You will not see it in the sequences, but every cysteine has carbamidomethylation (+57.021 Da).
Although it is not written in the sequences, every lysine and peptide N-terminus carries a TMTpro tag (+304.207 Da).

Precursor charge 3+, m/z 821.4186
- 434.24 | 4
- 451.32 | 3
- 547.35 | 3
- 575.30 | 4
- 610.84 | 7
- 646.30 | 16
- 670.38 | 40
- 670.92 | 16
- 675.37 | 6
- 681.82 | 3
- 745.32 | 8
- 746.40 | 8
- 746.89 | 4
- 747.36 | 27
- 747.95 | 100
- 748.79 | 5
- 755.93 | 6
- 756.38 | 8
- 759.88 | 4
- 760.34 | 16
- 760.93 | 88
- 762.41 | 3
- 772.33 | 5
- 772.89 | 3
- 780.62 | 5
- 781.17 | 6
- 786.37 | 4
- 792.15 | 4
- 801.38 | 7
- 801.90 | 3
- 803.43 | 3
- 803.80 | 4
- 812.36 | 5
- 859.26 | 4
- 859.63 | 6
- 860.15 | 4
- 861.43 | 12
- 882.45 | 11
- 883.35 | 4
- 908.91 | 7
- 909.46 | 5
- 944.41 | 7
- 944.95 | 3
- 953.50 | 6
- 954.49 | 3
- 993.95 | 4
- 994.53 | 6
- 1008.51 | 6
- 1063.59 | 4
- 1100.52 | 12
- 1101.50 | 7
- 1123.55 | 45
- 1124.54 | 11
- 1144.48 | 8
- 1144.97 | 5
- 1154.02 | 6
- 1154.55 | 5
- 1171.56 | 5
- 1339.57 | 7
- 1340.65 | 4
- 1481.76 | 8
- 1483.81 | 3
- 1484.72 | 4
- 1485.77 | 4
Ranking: {"ELQADFDPAAFAHVAVWDR": "99%"}
Modified residues: only the fixed ones
Theoretical neutral mass: 2461.2351 Da
Error: -0.5 ppm
Matched intensity: 39%
Backbone bonds with an ion: 15 of 18
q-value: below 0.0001
Source protein: Histidine N-alpha-methyltransferase (egtD, A0A291QLZ0)
Position in protein: 225-243
Residues the ladder does not order: A4-D5, P8-A9, W17-D18
Peak assignments:
b7	1123.55
y12 2+	670.38
y5	646.30
b5	861.43
y9	1100.52
b7 iso1	1124.54
y7	882.45
b18 2+	1144.48
y6	745.32
b14 2+	908.91
b15 2+	944.41
y12	1339.57
y14 2+	801.38
y9 iso1	1101.50
b3	675.37
b6	1008.51
y8	953.50
y10	1171.56
y10-NH3	1154.55
y7 iso1	883.35
y12 iso1	1340.65
y4	575.30
b16 2+	993.95
b1	434.24
y8 iso1	954.49
b2	547.35
b10 2+	681.82

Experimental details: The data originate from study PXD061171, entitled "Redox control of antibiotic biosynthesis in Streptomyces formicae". The biological material was derived from Streptomyces formicae. The proteins underwent trypsin digestion. Instrument: Orbitrap Eclipse (fragmentation by CID). The fragment scans are low resolution (about ±0.5 m/z).